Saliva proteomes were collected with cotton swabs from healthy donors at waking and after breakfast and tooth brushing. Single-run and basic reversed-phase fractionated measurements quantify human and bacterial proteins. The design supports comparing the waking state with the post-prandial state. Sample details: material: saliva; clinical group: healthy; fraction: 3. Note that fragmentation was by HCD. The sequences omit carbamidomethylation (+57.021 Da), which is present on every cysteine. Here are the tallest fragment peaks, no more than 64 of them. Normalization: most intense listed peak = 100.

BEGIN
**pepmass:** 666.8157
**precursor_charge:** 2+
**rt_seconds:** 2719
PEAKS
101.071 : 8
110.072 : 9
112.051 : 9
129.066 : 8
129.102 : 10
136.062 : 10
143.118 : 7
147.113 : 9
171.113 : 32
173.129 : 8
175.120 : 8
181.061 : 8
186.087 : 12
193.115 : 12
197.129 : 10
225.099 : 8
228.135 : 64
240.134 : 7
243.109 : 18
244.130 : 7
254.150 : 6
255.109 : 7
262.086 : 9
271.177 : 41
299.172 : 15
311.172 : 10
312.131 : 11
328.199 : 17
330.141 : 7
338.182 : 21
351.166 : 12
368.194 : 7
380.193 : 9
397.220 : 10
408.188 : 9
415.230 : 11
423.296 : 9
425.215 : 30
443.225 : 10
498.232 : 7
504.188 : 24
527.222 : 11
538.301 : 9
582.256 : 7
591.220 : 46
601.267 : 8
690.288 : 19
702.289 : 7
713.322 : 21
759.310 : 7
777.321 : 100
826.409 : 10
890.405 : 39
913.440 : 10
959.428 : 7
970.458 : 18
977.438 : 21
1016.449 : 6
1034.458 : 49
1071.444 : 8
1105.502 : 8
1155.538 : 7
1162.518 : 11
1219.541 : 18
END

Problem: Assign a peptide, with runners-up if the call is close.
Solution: LGGAGSISVSHSGM[+15.9949]G [99%]

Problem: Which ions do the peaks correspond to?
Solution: y_8 (777.321), b_3 (228.135), y_11 (1034.458), y_6 (591.220), a_4 (271.177), y_9 (890.405), b_2 (171.113), b_6-H2O (425.215), y_5 (504.188), b_5-H2O (338.182), y_10 (977.438), y_8-CH4SO (713.322), y_7 (690.288), y_14 (1219.541), int. GGAG (243.109), y_11-CH4SO (970.458), b_4 (299.172), int. GGA (186.087), int. SHS (312.131), a_6 (415.230), y_6-CH4SO (527.222), y_13 (1162.518), y_9-CH4SO (826.409), y_10-CH4SO (913.440), b_6 (443.225), y_3-H2O (262.086), imm H (110.072), b_7-H2O (538.301), int. SH (225.099), int. GA-CO (101.071), int. GA (129.066), y_12 (1105.502), y_14-H2O^2+ (601.267), y_14-CH4SO (1155.538), y_10-H2O (959.428), y_8-H2O (759.310), a_2 (143.118), y_11-H2O (1016.449)